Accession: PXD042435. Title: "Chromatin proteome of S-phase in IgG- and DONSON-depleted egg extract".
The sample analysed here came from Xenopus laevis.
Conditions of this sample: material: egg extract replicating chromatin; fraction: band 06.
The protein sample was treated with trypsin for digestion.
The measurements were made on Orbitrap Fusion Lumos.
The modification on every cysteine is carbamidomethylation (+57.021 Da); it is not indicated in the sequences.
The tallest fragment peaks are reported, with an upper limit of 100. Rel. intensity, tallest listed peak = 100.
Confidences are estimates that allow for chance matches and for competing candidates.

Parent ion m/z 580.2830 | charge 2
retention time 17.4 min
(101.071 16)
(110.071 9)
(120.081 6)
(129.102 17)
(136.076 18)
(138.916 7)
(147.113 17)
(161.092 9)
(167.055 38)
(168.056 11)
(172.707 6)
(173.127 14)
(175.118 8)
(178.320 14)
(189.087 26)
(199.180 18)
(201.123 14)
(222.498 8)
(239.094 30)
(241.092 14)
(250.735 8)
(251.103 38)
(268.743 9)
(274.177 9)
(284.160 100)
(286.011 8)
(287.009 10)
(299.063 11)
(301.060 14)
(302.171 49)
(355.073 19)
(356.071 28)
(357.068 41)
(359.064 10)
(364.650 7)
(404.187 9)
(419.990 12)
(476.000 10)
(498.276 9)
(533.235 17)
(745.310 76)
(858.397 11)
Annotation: 404.187 (y3 +NRD), 533.235 (y4 +E), 745.310 (y6 +PD), 858.397 (y7 +L), 189.087 (b2 +TS), 302.171 (b3 +I), 364.650 (y6-17^2+), 284.160 (b3-18), 161.092 (a2), 274.177 (a3)
Hits: {"TSILPDENRD": "99%"}
Modifications: none
Theoretical neutral mass: 1158.5517 Da
Share of listed intensity explained: 39%
Precursor neutral mass: 1158.551 Da
Peptide ends: one end was not made by the enzyme